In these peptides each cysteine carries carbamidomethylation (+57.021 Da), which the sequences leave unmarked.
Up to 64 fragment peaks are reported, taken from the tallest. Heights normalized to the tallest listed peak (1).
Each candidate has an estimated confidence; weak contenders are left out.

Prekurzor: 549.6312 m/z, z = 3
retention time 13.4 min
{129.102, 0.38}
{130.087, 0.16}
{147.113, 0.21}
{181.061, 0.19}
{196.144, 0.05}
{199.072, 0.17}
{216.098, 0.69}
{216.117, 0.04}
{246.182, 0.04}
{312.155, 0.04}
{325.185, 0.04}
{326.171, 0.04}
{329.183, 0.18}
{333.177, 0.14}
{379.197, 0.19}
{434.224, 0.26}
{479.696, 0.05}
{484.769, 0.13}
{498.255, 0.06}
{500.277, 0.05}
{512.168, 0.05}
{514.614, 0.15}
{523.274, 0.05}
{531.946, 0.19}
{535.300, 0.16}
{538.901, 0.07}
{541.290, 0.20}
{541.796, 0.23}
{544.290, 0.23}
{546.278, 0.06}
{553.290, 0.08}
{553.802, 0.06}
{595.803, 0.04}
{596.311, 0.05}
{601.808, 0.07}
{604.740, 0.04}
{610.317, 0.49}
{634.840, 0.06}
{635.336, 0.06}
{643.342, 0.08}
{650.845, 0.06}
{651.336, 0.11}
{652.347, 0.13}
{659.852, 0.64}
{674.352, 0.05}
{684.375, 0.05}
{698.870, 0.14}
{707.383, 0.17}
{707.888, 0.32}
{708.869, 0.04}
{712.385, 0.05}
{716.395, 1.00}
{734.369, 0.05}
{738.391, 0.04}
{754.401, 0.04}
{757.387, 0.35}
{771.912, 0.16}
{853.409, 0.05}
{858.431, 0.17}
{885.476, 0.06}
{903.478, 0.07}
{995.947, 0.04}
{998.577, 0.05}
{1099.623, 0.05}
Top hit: SQLVNHQRIHTGEK
Conf.: almost certain
Mods: none; Elemental formula: C69H115N25O22; Calculated mass: 1645.8649 Da; Explained intensity: 61%; Source protein: Zinc finger protein 84 (ZNF84, P51523); Organism: Homo sapiens; Order taken from the database: S1-Q2, Q7-R8, I9-H10, G12-E13
Peak annotations:
147.113 y1
333.177 y3
434.224 y4
684.375 y6
484.769 y8²⁺
553.290 y9²⁺
610.317 y10²⁺
659.852 y11²⁺
716.395 y12²⁺
216.098 b2
329.183 b3
129.102 y1-H2O
130.087 y1-NH3
544.290 y9-H2O²⁺
601.808 y10-NH3²⁺
650.845 y11-H2O²⁺
651.336 y11-NH3²⁺
707.383 y12-H2O²⁺
707.888 y12-NH3²⁺
771.912 y13-NH3²⁺
199.072 b2-NH3
312.155 b3-NH3

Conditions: Species: Homo sapiens. Recorded for this sample: strain: U2OS; treatment: untreated; time: 0 h; extract: His10-SUMO-2 conjugate purification (denaturing). Proteolysis was carried out with trypsin. Fragmentation was carried out by HCD.